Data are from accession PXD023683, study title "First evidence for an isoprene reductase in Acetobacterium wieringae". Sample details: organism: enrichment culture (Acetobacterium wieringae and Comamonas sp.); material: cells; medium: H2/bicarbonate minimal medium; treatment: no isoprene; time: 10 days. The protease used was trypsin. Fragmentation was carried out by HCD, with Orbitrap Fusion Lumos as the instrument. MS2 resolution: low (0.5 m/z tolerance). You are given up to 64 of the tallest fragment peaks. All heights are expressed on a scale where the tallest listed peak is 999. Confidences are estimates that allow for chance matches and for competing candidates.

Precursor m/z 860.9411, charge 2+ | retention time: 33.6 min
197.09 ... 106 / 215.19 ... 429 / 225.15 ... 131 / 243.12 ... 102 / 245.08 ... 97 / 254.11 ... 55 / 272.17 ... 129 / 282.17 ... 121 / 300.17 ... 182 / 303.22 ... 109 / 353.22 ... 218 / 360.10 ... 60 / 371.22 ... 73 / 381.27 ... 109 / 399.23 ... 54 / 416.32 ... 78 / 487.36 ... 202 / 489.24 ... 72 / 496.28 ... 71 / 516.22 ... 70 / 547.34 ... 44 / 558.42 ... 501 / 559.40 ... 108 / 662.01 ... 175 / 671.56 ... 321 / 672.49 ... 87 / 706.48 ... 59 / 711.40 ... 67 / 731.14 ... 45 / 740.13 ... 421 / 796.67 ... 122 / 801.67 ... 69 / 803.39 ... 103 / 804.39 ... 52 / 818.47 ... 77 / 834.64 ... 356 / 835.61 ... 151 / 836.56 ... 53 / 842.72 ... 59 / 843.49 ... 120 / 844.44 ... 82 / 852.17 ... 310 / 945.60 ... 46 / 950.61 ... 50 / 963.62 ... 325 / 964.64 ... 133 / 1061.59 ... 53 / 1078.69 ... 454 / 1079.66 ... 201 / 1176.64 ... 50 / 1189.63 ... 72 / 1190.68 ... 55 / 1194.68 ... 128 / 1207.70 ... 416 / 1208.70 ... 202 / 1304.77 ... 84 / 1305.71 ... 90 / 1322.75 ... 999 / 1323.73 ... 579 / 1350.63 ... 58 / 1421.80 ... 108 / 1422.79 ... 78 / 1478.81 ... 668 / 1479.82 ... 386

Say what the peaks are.
1322.75 y11 | 1478.81 y13 | 1323.73 y11 13C | 558.42 y5 | 1078.69 y9 | 215.19 a2 | 740.13 y13²⁺ | 1207.70 y10 | 1479.82 y13 13C | 834.64 y7 | 963.62 y8 | 671.56 y6 | 852.17 p-H2O²⁺ | 487.36 y4 | 1208.70 y10 13C | 1079.66 y9 13C | 300.17 b3 | 662.01 y11²⁺ | 835.61 y7 13C | 964.64 y8 13C | 225.15 b2-H2O | 272.17 a3 | 796.67 y14²⁺ | 282.17 b3-H2O | 381.27 b4-H2O | 303.22 y2 | 1421.80 y12 | 559.40 y5 13C | 243.12 b2 | 1305.71 b12 or y11-NH3 | 672.49 y6 13C | 1304.77 y11-H2O | 416.32 y3 | 1422.79 y12 13C | 371.22 a4 | 1189.63 y10-H2O | 496.28 b5-H2O | 711.40 y12²⁺ | 399.23 b4 | 1061.59 y9-NH3 | 945.60 y8-H2O

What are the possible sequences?
EIGVDEDEYIAALRK
Match confidence: secure, 99%